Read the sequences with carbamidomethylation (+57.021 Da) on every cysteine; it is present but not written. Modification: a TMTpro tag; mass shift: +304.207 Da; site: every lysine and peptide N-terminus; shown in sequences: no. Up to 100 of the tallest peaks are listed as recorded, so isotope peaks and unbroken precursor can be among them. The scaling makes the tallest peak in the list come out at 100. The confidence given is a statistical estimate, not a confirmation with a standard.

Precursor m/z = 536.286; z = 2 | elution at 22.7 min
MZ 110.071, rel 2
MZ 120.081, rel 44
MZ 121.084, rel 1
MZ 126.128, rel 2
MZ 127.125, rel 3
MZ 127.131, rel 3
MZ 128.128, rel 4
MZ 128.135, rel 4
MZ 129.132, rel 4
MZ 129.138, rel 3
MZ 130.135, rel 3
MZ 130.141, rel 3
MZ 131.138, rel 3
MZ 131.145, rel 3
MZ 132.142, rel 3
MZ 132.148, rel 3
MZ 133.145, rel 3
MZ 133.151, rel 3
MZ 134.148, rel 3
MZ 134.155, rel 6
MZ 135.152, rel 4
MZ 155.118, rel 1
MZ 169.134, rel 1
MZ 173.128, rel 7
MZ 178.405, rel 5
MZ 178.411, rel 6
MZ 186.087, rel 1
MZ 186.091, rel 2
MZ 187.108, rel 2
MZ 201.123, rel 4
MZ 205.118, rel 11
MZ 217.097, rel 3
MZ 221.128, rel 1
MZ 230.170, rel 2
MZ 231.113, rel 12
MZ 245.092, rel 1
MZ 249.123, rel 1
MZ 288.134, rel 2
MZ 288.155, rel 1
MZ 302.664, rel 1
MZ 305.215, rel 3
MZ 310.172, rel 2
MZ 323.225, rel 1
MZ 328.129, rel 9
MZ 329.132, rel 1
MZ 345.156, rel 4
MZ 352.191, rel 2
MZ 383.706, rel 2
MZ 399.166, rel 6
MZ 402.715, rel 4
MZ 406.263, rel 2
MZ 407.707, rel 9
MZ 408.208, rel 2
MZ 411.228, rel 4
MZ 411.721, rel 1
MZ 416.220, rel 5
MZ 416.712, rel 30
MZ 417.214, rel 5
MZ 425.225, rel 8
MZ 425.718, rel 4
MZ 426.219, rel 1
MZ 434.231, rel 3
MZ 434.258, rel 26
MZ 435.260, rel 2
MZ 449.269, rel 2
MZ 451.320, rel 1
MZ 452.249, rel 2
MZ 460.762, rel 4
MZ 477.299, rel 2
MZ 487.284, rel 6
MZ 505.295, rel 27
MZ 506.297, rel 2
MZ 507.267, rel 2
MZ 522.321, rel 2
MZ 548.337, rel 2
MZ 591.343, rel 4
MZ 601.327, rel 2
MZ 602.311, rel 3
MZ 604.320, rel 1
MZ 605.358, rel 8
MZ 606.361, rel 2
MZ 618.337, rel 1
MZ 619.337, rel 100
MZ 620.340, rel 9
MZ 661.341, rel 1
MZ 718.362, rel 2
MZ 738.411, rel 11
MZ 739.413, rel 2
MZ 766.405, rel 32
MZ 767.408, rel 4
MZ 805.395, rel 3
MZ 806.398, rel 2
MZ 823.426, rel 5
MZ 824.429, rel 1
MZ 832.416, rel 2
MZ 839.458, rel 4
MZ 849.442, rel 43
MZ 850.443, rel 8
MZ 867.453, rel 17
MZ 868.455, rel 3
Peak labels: y(2) 205.12, b(1) 434.26, b(2) 505.30, b(3) 619.34, b(4) 766.41, b(5) 867.45, y(2)-18 187.11, y(3)-18 288.16, b(2)-18 487.28, b(3)-18 601.33, b(3)-17 602.31, b(5)-18 849.44, a(1) 406.26, a(2) 477.30, a(3) 591.34, a(4) 738.41, a(5) 839.46, int TV-28 173.13, int AN 186.09, int TV 201.12, int FT-28 221.13, int FT-18 231.11, int FT 249.12, immonium F 120.08, whole tag 305.22, reporter 126.13, reporter 127.13, reporter 127.13, reporter 128.13, reporter 128.14, reporter 129.13, reporter 129.14, reporter 130.14, reporter 130.14, reporter 131.14, reporter 131.15, reporter 132.14, reporter 132.15, reporter 133.15, reporter 133.15, reporter 134.15, reporter 134.16, reporter 135.15, immonium F isotope 121.08, b(1) isotope 435.26, b(2) isotope 506.30, b(3) isotope 620.34, a(4) isotope 739.41, b(4) isotope 767.41, b(5)-18 isotope 850.44, b(5) isotope 868.46
Best hit: EANFTVS
Confidence: highly likely
Mods: only the fixed ones
Chemical formula: C41[13C]7H75N9[15N]2O16
Calculated mass: 1070.5569 Da
Intensity explained: 73%
Specificity: one end was not made by the enzyme

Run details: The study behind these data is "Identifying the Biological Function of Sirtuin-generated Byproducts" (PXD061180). The sample analysed here came from Homo sapiens. Experimental condition: strain: HCT116; material: cell lysate; extract: soluble fraction after 48-58 °C heat gradient; multiplexed treatments: water control, O-acetyl-ADP-ribose, ADP-ribose, nicotinamide, NAD, AMP (1 mM each). Digest: trypsin. Spectra from Orbitrap Fusion Lumos, fragmentation method HCD.